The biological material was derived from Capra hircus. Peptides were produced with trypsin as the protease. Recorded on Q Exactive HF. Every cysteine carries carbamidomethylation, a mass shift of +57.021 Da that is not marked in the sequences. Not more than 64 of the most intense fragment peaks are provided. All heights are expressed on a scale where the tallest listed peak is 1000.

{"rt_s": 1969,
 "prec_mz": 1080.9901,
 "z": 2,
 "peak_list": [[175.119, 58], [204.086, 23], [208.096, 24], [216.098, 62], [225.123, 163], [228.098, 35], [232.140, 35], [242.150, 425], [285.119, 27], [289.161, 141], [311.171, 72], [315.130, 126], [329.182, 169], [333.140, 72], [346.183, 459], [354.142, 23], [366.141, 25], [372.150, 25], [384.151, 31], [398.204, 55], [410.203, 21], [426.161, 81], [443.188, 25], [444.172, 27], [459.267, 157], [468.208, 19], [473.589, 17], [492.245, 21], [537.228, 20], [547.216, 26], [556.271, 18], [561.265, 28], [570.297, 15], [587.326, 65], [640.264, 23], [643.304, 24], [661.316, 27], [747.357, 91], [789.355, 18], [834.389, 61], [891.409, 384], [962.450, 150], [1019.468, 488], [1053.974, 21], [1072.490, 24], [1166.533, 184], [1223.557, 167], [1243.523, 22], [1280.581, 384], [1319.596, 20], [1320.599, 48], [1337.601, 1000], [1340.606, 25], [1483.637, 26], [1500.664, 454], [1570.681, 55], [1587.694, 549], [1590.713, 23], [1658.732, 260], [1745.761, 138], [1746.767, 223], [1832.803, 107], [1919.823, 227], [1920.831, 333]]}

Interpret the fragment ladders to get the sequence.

With m/z 1080.9901 and charge 2+, the precursor has a neutral mass of 2159.966 Da.

y ladder, read from the C-terminal end, beginning with water plus a proton (19.018):
y1 175.119: +156.101 = R
y2 232.140: +57.021 = G
y3 289.161: +57.021 = G
y4 346.183: +57.022 = G
y5 459.267: +113.084 = L/I
y6 587.326: +128.059 = Q
y7 747.357: +160.031 = C(+57.02)
y8 834.389: +87.032 = S
y9 891.409: +57.020 = G
y10 962.450: +71.041 = A
y11 1019.468: +57.018 = G
y12 1166.533: +147.065 = F
y13 1223.557: +57.024 = G
y14 1280.581: +57.024 = G
y15 1337.601: +57.020 = G
y16 1500.664: +163.063 = Y
y17 1587.694: +87.030 = S
y18 1658.732: +71.038 = A
y19 1745.761: +87.029 = S
y20 1832.803: +87.042 = S
y21 1919.823: +87.020 = S
From the last y ion up to MH+: 241.15 = a gap that may be L/I + Q (this step gives no order)

The b ions, taken from the N-terminus, build up from a proton (1.007):
b2 242.150: +241.143 = a gap that may be L/I + Q (this step gives no order)
b3 329.182: +87.032 = S
b ion 661.316: +332.134 = a stretch of undetermined residues

What the steps support is [241.143 Da]SSSASYGGGFGAGSCQLGGGR; they leave the rest open. Read L as L or I.

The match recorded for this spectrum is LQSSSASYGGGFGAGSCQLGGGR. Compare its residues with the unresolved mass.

241.143: LQ, 241.143 by calculation
Total: 2159.965 Da calculated, 2159.966 Da from the precursor.

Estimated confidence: 0.99
Annotated peaks:
175.12: y1+
216.10: int. QS
225.12: b2-NH3+
232.14: y2+
242.15: b2+
289.16: y3+
311.17: b3-H2O+
329.18: b3+
333.14: int. SSSA
346.18: y4+
398.20: b4-H2O+
459.27: y5+
556.27: b6-H2O+
570.30: y6-NH3+
587.33: y6+
643.30: b7-H2O+
661.32: b7+
747.36: y7+
834.39: y8+
891.41: y9+
962.45: y10+
1019.47: y11+
1166.53: y12+
1223.56: y13+
1280.58: y14+
1319.60: y15-H2O+
1337.60: y15+
1483.64: y16-NH3+
1500.66: y16+
1570.68: y17-NH3+
1587.69: y17+
1658.73: y18+
1745.76: y19+
1746.77: y19+ iso1
1832.80: y20+
1919.82: y21+
1920.83: y21+ iso1